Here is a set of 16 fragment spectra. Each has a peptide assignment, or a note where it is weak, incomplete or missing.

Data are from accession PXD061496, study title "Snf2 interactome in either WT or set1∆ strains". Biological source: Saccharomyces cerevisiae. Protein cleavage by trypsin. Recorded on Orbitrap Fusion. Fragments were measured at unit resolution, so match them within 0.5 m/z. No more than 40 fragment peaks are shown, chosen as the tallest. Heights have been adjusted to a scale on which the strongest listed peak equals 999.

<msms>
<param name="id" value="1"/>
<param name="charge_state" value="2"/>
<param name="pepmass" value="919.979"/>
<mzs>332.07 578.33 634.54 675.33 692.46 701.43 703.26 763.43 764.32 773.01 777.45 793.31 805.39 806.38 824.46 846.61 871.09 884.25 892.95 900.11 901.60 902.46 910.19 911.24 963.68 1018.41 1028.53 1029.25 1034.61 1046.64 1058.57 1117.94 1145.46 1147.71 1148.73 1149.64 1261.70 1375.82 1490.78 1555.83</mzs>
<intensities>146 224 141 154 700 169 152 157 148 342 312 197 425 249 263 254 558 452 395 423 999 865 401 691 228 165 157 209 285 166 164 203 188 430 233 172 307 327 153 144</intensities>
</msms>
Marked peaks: 332.07 -> y3 +ANK; 692.46 -> y6 +NFV; 805.39 -> y7 +I; 1046.64 -> y9 +QI; 1147.71 -> y10 +T; 1375.82 -> y12 +NN; 793.31 -> b7; 1034.61 -> b9 +QI; 901.60 -> y8-NH3; 675.33 -> b6-NH3; 1490.78 -> b13-NH3; 578.33 -> b5 or y5; 1261.70 -> y11 or b11; 911.24 -> prec-H2O^2+; 806.38 -> y7 13C; 1148.73 -> y10 13C
Interpretation: (+27.99)-HANLNNTQIINFVANK
Probability: 70%
Alternative assignments: none

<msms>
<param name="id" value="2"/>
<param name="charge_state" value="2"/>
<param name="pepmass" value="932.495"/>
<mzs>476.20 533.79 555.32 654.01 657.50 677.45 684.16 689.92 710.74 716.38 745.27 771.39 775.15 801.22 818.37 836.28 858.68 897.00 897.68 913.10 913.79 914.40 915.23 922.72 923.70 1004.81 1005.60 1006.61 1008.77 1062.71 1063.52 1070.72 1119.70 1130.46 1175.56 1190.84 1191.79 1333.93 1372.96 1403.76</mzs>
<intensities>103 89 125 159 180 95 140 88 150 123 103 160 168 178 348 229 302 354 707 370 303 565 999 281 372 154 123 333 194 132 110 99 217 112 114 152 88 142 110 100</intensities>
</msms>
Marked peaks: 657.50 -> y5; 1006.61 -> y7 +YE(+57.02); 1119.70 -> y8 +L; 1333.93 -> y10 +TL; 858.68 -> b8; 923.70 -> prec-H2O^2+
Interpretation: KADTDTLLYE(+57.02)QIIQR
Probability: 40%
Alternative assignments: none

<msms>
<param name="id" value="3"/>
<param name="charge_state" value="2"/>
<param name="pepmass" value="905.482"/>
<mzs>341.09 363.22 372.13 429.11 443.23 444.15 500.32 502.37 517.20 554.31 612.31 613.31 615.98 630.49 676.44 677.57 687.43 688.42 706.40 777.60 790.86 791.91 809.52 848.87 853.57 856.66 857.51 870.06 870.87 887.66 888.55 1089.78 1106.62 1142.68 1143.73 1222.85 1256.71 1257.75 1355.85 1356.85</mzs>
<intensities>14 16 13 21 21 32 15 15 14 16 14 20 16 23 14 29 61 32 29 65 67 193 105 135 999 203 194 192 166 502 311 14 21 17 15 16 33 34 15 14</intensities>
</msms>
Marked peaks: 502.37 -> y4; 630.49 -> y5 +Q; 687.43 -> y6 +G; 1256.71 -> y11; 791.91 -> y14^2+ +INV; 848.87 -> y15^2+ +N; 613.31 -> y5-NH3; 1106.62 -> b10-NH3; 688.42 -> y6 13C
Interpretation: ININVNNNNIGQQQVK
Probability: 90%
Alternative assignments: none
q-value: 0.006

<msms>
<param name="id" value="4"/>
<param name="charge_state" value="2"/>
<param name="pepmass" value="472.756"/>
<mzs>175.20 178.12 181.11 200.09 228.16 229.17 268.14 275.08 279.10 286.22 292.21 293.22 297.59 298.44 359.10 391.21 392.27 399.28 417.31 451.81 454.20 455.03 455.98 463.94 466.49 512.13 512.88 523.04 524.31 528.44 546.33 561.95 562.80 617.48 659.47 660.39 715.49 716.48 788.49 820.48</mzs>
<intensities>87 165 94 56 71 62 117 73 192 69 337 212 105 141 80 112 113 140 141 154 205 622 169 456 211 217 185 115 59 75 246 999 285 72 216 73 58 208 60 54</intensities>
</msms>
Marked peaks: 175.20 -> y1 +R; 417.31 -> y3 +LE; 546.33 -> y4 +E; 659.47 -> y5 +L; 788.49 -> y6 +E; 399.28 -> b3 +K(+27.99)EL; 268.14 -> b2-H2O; 463.94 -> prec-H2O^2+; 660.39 -> y5 13C
Interpretation: K(+27.99)ELELER
Probability: 70%
Alternative assignments: (+27.99)-KELELER, probability 20%
The peaks do not settle the modification site.

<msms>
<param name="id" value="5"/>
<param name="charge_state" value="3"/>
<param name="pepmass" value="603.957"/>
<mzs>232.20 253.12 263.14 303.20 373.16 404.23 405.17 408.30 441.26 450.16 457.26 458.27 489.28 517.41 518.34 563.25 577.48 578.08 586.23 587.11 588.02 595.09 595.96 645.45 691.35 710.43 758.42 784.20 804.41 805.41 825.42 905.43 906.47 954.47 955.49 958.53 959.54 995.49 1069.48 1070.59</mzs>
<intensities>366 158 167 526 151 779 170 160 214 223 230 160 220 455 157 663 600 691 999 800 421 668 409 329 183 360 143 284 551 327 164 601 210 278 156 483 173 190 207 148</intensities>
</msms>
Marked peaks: 441.26 -> y3 +HER; 408.30 -> y6^2+ +FQV; 710.43 -> y12^2+; 784.20 -> y13^2+ +F; 253.12 -> b5^2+; 995.49 -> b9; 373.16 -> b3-H2O; 489.28 -> b9-H2O^2+
Interpretation: (+27.99)-SKFGGDFLDFQVHER
Probability: 20%
Alternative assignments: SK(+27.99)FGGDFLDFQVHER, probability 10%; S(+27.99)KFGGDFLDFQVHER, probability 10%
The peaks do not settle the modification site.

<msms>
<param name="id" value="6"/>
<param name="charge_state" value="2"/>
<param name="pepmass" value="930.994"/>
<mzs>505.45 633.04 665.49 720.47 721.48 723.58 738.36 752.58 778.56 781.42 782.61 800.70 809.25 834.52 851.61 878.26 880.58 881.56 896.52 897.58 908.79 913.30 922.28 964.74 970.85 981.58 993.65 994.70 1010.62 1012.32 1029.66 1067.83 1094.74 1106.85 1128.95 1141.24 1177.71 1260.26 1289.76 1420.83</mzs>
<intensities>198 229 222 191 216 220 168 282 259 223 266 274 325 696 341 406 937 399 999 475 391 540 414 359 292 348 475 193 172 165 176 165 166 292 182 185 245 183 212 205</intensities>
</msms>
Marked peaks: 665.49 -> y5; 880.58 -> y7 +TN; 993.65 -> y8 +L; 1106.85 -> y9 +L; 1177.71 -> y10 +A; 1420.83 -> y12 +QD; 981.58 -> b9; 738.36 -> b7-NH3; 922.28 -> prec-H2O^2+; 881.56 -> y7 13C; 994.70 -> y8 13C
Interpretation: NINVQDALLTNQLYKN
Probability: 90%
Alternative assignments: none
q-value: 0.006

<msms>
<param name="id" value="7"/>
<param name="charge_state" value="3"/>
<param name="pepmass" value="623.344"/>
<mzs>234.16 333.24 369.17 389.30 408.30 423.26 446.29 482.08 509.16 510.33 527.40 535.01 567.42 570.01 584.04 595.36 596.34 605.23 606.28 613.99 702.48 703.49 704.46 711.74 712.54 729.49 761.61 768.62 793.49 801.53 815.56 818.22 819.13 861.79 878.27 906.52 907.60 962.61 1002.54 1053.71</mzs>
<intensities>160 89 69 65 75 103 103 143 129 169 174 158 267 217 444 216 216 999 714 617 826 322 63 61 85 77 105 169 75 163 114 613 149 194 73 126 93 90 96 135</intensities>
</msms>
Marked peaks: 234.16 -> y2 +SK; 333.24 -> y3 +V; 702.48 -> y7; 815.56 -> y8 +L; 408.30 -> y8^2+; 962.61 -> y9 +F; 482.08 -> y9^2+; 595.36 -> y11^2+ +II; 793.49 -> b7; 906.52 -> b8 +I; 1053.71 -> b9 +F; 527.40 -> b9^2+; 584.04 -> b10^2+ +L; 711.74 -> b13^2+ +GAQ; 768.62 -> b14^2+ +I; 818.22 -> b15^2+ +V; 861.79 -> b16^2+ +S; 446.29 -> y4 or b4-H2O; 703.49 -> y7 13C; 907.60 -> b8 13C
Interpretation: (+27.99)-KSGYSEIIFLGAQIVSK
Probability: 55%
Alternative assignments: KSGYS(+27.99)EIIFLGAQIVSK, probability 15%; KS(+27.99)GYSEIIFLGAQIVSK, probability 15%; K(+27.99)SGYSEIIFLGAQIVSK, probability 5%
The peaks do not settle the modification site.

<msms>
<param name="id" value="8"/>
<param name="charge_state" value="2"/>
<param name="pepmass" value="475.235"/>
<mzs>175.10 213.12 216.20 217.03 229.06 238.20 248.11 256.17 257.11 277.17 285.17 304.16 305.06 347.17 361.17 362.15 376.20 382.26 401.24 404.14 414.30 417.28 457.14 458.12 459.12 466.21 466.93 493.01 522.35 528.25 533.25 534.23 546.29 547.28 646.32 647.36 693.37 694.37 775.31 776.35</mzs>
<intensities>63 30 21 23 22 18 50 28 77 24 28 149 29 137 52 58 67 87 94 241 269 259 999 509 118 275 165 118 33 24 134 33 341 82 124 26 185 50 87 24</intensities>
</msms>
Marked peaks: 175.10 -> y1 +R; 304.16 -> y2 +E; 417.28 -> y3 +L; 546.29 -> y4 +E; 693.37 -> y5 +F; 347.17 -> y5^2+; 257.11 -> b2 +(+27.99)-DL; 404.14 -> b3 +F; 533.25 -> b4 +E; 646.32 -> b5 +L; 775.31 -> b6 +E; 528.25 -> y4-H2O; 229.06 -> a2; 376.20 -> a3; 466.21 -> prec-H2O^2+; 534.23 -> b4 13C; 547.28 -> y4 13C; 647.36 -> b5 13C; 694.37 -> y5 13C; 776.35 -> b6 13C
Interpretation: (+27.99)-DLFELER
Probability: 90%
Alternative assignments: none
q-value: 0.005

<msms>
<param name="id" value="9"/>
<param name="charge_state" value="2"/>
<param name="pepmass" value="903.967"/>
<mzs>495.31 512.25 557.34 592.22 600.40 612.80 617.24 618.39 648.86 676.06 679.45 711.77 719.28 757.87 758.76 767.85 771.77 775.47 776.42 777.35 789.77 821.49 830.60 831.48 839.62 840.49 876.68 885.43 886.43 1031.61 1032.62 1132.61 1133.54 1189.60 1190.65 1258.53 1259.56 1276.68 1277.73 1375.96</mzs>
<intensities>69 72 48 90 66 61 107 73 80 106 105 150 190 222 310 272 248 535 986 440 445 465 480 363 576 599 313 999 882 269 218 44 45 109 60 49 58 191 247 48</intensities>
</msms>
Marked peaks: 592.22 -> y5; 821.49 -> y7 +TQ; 1031.61 -> y9 +PI; 1132.61 -> y10 +T; 1189.60 -> y11 +G; 1276.68 -> y12 +S; 1375.96 -> y13 +V; 617.24 -> b6; 775.47 -> b8 +GT; 830.60 -> b16^2+; 1259.56 -> y12-NH3; 679.45 -> y13-H2O^2+; 512.25 -> b5-H2O; 600.40 -> b6-NH3; 1032.62 -> y9 13C; 1190.65 -> y11 13C
Interpretation: NSQTVSGTPITQTESKK at M+1
Probability: 99%
Alternative assignments: none
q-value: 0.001

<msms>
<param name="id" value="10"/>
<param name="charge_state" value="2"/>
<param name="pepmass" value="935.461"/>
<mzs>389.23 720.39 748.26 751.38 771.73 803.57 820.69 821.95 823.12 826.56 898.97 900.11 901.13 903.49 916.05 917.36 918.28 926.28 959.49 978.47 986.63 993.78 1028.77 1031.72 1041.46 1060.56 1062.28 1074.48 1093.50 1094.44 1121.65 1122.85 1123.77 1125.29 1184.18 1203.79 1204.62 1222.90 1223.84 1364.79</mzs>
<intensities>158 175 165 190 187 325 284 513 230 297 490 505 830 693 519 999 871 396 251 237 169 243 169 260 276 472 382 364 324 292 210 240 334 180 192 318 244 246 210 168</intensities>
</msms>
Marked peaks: no assignments
Interpretation: no confident match

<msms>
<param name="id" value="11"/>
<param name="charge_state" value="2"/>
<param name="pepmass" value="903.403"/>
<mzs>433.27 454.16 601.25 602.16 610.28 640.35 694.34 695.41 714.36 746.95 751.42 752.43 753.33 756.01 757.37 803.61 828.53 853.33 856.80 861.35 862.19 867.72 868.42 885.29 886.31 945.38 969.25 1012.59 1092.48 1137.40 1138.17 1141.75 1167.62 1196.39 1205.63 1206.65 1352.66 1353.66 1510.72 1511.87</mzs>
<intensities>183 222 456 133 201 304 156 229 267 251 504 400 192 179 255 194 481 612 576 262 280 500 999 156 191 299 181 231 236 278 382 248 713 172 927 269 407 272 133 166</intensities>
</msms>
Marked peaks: 454.16 -> y4; 601.25 -> y5 +F; 714.36 -> y6 +I; 861.35 -> y7 +F; 945.38 -> b9; 1092.48 -> b10 +F; 1205.63 -> b11 +I; 1352.66 -> b12 +F; 1510.72 -> b14 +GT; 756.01 -> b14^2+; 602.16 -> y5 13C; 1206.65 -> b11 13C; 1353.66 -> b12 13C
Interpretation: RTDEGGEAEFIFGTYN
Probability: 90%
Alternative assignments: none
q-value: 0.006

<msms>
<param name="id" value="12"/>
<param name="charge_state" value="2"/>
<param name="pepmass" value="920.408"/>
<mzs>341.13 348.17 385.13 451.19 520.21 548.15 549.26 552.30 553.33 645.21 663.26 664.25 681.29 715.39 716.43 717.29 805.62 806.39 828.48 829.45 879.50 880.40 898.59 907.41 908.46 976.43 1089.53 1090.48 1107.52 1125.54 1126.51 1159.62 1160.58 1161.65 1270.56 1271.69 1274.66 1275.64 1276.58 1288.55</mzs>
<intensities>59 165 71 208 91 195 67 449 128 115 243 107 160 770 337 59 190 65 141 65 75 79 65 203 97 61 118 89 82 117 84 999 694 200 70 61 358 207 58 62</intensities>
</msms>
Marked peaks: 348.17 -> y3 +SNK; 552.30 -> y5 +GF; 715.39 -> y6 +Y; 828.48 -> y7 +I; 1159.62 -> y10 +PFS; 1274.66 -> y11 +D; 805.62 -> y14^2+ +N(+0.98)GY; 681.29 -> b6; 1125.54 -> b10; 1288.55 -> b11 +Y; 898.59 -> y8-NH3; 385.13 -> b4-H2O; 548.15 -> b5-H2O; 663.26 -> b6-H2O; 907.41 -> b8-H2O; 1107.52 -> b10-H2O; 1270.56 -> b11-H2O; 553.33 -> y5 13C; 716.43 -> y6 13C; 829.45 -> y7 13C; 908.46 -> b8-H2O 13C; 1126.51 -> b10 13C; 1160.58 -> y10 13C; 1275.64 -> y11 13C
Interpretation: ETN(+0.98)GYDPFSIYGFSNK
Probability: 85%
Alternative assignments: none
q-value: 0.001

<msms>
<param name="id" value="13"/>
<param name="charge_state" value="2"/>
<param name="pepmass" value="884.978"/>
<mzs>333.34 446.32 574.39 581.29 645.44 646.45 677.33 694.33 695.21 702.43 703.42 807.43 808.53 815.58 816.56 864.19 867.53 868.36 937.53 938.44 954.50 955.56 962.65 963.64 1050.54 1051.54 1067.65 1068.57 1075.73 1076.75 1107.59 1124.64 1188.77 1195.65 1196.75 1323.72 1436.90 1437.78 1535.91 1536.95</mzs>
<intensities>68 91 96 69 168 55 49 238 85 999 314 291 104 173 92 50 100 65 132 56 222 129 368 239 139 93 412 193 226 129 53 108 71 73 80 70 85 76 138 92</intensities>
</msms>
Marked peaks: 333.34 -> y3 +VSK; 446.32 -> y4 +I; 574.39 -> y5 +Q; 645.44 -> y6 +A; 702.43 -> y7 +G; 815.58 -> y8 +L; 962.65 -> y9 +F; 1075.73 -> y10 +I; 1188.77 -> y11 +I; 581.29 -> b5; 694.33 -> b6 +I; 807.43 -> b7 +I; 954.50 -> b8 +F; 1067.65 -> b9 +L; 1124.64 -> b10 +G; 1195.65 -> b11 +A; 1323.72 -> b12 +Q; 1436.90 -> b13 +I; 1535.91 -> b14 +V; 677.33 -> b6-NH3; 1107.59 -> b10-NH3; 646.45 -> y6 13C; 695.21 -> b6 13C; 703.42 -> y7 13C; 808.53 -> b7 13C; 816.56 -> y8 13C; 955.56 -> b8 13C; 963.64 -> y9 13C; 1068.57 -> b9 13C; 1076.75 -> y10 13C; 1437.78 -> b13 13C; 1536.95 -> b14 13C
Interpretation: (+57.02)-SGYSEIIFLGAQIVSK
Probability: 65%
Alternative assignments: SGYSE(+57.02)IIFLGAQIVSK, probability 5%
The peaks do not settle the modification site.

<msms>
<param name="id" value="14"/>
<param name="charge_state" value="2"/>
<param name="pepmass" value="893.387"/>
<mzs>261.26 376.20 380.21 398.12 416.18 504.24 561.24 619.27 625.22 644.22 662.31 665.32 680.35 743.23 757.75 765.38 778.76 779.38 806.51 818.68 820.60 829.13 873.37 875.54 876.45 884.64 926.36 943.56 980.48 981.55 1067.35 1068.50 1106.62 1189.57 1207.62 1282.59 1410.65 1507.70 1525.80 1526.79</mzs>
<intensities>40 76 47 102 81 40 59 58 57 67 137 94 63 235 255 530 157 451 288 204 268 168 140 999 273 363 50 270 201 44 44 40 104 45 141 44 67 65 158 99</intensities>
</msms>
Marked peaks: 261.26 -> y2 +NK; 376.20 -> y3 +D; 504.24 -> y4 +K; 806.51 -> y7 +STN; 943.56 -> y8 +H; 1106.62 -> y9 +Y; 1207.62 -> y10 +T; 757.75 -> y13^2+ +GSY; 416.18 -> b4; 680.35 -> b6 +YT; 980.48 -> b8 +YH; 1067.35 -> b9 +S; 1282.59 -> b11 +TN; 1410.65 -> b12 +K; 1525.80 -> b13 +D; 820.60 -> b14^2+ +N; 1189.57 -> y10-H2O; 398.12 -> b4-H2O; 561.24 -> b5-H2O; 662.31 -> b6-H2O; 1507.70 -> b13-H2O; 884.64 -> prec-H2O^2+; 981.55 -> b8 13C; 1526.79 -> b13 13C
Interpretation: (+27.99)-QDGSYTYHSTNKDNK
Probability: 85%
Alternative assignments: none
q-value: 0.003

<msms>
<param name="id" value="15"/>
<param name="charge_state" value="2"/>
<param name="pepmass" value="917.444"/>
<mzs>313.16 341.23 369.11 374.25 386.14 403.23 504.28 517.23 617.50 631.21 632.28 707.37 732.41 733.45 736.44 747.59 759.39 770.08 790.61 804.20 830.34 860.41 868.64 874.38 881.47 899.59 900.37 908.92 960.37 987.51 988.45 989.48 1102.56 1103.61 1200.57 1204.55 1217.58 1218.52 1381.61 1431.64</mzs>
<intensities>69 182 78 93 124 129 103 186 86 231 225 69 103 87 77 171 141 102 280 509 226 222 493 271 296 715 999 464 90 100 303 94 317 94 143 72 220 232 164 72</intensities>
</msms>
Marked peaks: 403.23 -> y3 +NNR; 517.23 -> y4 +N; 631.21 -> y5 +N; 759.39 -> y6 +K; 874.38 -> y7 +N(+0.98); 988.45 -> y8 +N; 1217.58 -> y10 +ND; 747.59 -> y12^2+ +LY; 804.20 -> y13^2+ +N; 341.23 -> b3 +LLN; 617.50 -> b5 +LY; 960.37 -> b8 +NDN; 1431.64 -> b12; 386.14 -> y3-NH3; 1200.57 -> y10-NH3; 707.37 -> b12-H2O^2+; 313.16 -> a3; 908.92 -> prec-H2O^2+; 989.48 -> y8 13C
Interpretation: LLNLYNDNN(+0.98)KNNNNR
Probability: 50%
Alternative assignments: LLNLYNDNNKNN(+0.98)NNR, probability 15%; LLNLYN(+0.98)DNNKNNNNR, probability 15%; LLNLYNDNNKN(+0.98)NNNR, probability 10%
The peaks do not settle the modification site.

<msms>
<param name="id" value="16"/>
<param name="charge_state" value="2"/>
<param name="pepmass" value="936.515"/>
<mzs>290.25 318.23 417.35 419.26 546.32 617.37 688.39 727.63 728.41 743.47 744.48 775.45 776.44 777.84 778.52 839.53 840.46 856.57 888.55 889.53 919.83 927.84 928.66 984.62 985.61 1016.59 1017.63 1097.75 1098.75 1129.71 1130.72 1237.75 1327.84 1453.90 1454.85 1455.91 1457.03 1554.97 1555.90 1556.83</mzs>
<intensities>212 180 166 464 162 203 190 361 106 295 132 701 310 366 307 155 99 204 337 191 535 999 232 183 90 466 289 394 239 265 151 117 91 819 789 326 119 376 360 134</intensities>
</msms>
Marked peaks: 417.35 -> y3 +LER; 546.32 -> y4 +E; 617.37 -> y5 +A; 688.39 -> y6 +A; 775.45 -> y7 +S; 888.55 -> y8 +I; 1016.59 -> y9 +Q; 1129.71 -> y10 +L; 1453.90 -> y13 +PNL; 727.63 -> y13^2+; 1554.97 -> y14 +T; 777.84 -> y14^2+; 318.23 -> b2 +(+57.02)-IF; 419.26 -> b3 +T; 743.47 -> b6 +PNL; 856.57 -> b7 +L; 984.62 -> b8 +Q; 1097.75 -> b9 +I; 839.53 -> b7-NH3; 1237.75 -> b11-H2O; 290.25 -> a2; 927.84 -> prec-H2O^2+; 744.48 -> b6 13C; 776.44 -> y7 13C; 840.46 -> b7-NH3 13C; 889.53 -> y8 13C; 985.61 -> b8 13C; 1017.63 -> y9 13C; 1098.75 -> b9 13C; 1130.72 -> y10 13C; 1454.85 -> y13 13C; 1555.90 -> y14 13C
Interpretation: (+57.02)-IFTPNLLQISAAELER
Probability: 70%
Alternative assignments: none